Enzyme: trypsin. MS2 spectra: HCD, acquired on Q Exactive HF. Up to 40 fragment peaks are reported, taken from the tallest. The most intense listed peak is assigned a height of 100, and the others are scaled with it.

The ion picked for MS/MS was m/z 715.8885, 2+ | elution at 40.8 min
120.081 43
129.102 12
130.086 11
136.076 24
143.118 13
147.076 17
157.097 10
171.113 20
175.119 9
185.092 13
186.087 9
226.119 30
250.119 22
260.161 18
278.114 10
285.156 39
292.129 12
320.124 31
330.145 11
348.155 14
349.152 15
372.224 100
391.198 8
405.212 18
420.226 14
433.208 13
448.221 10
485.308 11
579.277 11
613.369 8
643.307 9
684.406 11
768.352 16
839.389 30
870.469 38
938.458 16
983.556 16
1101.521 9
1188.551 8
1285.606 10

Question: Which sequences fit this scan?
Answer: VANYLGEAGALPQK
Confidence in the match: 99%
Also possible: none in contention

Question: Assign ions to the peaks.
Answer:
129.10  y1-18
130.09  y1-17
136.08  immonium Y
143.12  a2
171.11  b2
186.09  int AN
226.12  int PQ
250.12  int NY-28
278.11  int NY
285.16  b3
349.15  int ANY
372.22  y3
391.20  int NYL
420.23  a4
448.22  b4
485.31  y4
613.37  y6
684.41  y7
870.47  y9
983.56  y10

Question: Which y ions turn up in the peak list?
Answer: y3, y4, y6, y7, y9 and y10.

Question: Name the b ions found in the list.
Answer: b2, b3 and b4.

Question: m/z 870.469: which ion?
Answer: m/z 870.469, ion y9, the last 9 residues (GEAGALPQK), charge 1+.